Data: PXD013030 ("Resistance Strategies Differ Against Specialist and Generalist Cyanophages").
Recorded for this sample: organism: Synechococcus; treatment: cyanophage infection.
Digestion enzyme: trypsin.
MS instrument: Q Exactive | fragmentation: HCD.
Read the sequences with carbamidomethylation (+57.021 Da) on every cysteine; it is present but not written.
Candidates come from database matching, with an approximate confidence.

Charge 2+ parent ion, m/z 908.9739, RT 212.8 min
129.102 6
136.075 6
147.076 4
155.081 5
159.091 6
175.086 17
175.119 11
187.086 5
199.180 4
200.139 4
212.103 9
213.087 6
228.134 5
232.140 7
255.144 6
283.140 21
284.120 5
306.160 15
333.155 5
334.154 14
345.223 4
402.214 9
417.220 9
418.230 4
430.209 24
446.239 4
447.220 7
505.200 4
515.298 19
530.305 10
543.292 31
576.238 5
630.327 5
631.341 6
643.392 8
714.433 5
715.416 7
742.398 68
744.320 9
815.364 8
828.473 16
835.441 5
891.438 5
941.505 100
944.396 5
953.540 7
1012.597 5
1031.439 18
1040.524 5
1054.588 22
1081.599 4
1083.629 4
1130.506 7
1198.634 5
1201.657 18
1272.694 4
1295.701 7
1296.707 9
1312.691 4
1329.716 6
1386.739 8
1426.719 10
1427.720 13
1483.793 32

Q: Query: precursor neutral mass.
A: 1815.933 Da. Working: subtract the proton mass 1.00728 from the m/z, then multiply by 2.

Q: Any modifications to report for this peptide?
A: The answer is no.

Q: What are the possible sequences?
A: FWPGGAFLPEQEIIGR (prob. 0.99)

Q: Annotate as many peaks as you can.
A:
175.119	y1
232.140	y2
345.223	y3
715.416	y6
941.505	y8
1054.588	y9
1201.657	y10
1272.694	y11
1329.716	y12
1386.739	y13
1483.793	y14
742.398	y14 2+
835.441	y15 2+
334.154	b2
1312.691	y12-NH3
306.160	a2
155.081	internal PG
212.103	internal PGG
283.140	internal PGGA
333.155	internal GGAF
430.209	internal PGGAF
543.292	internal PGGAFL
159.091	immonium W